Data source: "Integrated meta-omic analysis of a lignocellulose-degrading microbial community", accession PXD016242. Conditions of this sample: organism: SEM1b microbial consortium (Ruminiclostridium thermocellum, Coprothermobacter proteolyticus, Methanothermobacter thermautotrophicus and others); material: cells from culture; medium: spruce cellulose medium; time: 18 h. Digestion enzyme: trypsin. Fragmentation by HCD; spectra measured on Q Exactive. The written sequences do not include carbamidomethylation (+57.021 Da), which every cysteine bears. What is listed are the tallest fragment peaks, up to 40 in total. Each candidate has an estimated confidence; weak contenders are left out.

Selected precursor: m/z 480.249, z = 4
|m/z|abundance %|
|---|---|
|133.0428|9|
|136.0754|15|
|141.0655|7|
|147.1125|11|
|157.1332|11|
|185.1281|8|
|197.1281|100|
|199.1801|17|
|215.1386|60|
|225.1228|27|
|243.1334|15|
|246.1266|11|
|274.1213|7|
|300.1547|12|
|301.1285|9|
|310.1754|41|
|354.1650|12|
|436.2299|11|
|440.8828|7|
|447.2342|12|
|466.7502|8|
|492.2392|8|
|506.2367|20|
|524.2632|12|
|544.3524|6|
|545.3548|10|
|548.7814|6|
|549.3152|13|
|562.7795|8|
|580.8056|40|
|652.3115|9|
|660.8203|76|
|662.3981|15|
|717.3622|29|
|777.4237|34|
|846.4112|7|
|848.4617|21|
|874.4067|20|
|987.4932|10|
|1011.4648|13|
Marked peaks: 147.1125 y1 +K, 310.1754 y2 +Y, 447.2342 y3 +H, 466.7502 y7^2, 524.2632 y8^2 +D, 580.8056 y9^2 +L, 660.8203 y10^2 +C, 440.8828 y10^3, 717.3622 y11^2 +L, 243.1334 b2 +EL, 652.3115 y10-17^2, 225.1228 b2-18, 354.1650 b3-18, 215.1386 a2, 246.1266 internal LC-28, 274.1213 internal LC, 301.1285 internal HY, 133.0428 imm C(cam), 136.0754 imm Y
Candidate: ELELLCLDRDTLHYK (secure, 99%)
Elemental formula: C84H136N22O27S | Monoisotopic mass: 1916.9666 Da | Share of listed intensity explained: 53% | Bond coverage: 9 of 14 | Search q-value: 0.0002 | Precursor neutral mass: 1916.967 Da